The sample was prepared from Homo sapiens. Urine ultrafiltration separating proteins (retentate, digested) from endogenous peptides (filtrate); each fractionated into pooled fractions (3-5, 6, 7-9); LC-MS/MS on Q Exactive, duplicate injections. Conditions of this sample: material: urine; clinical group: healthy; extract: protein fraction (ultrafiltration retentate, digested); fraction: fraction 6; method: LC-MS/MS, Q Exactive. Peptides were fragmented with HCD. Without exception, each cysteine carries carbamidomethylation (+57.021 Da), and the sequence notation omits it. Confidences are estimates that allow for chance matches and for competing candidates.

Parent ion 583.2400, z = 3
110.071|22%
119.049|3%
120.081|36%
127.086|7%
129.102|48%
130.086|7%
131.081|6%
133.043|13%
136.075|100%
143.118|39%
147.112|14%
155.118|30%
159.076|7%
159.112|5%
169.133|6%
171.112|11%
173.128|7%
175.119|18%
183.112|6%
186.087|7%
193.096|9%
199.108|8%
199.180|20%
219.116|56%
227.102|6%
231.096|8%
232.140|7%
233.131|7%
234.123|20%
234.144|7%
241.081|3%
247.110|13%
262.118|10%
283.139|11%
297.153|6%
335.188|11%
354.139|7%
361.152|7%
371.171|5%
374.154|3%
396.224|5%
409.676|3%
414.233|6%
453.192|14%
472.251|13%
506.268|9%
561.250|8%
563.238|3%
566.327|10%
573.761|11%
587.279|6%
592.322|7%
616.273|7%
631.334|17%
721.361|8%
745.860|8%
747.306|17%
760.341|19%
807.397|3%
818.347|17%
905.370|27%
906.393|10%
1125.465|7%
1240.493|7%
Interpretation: M[Oxidation]VNFDGYSACDHTSK
Reliability: 99%
Modifications: oxidation on M1 | Mass error: +0.2 ppm | Cleavages seen: 12 of 14 | Protein's organism: Homo sapiens | Observed mass: 1746.698 Da
Ion assignments:
immonium Y 136.075
a2 219.116
y1-H2O 129.102
immonium F 120.081
y8 905.370
immonium H 110.071
NF-CO internal 234.123
y7 818.347
y6 747.306
y8²⁺ 453.192
y1 147.112
immonium C(cam) 133.043
b2 247.110
y4 472.251
y3 335.188
NF internal 262.118
SA internal 159.076
DHT internal 354.139
b3 361.152
y10 1125.465
y11 1240.493
y1-NH3 130.086
y2 234.144
b6-CH4SO 616.273
y5 587.279
b2-CH4SO 183.112
b3-CH4SO 297.153
SA-CO internal 131.081
y7²⁺ 409.676
y6²⁺ 374.154
y10²⁺ 563.238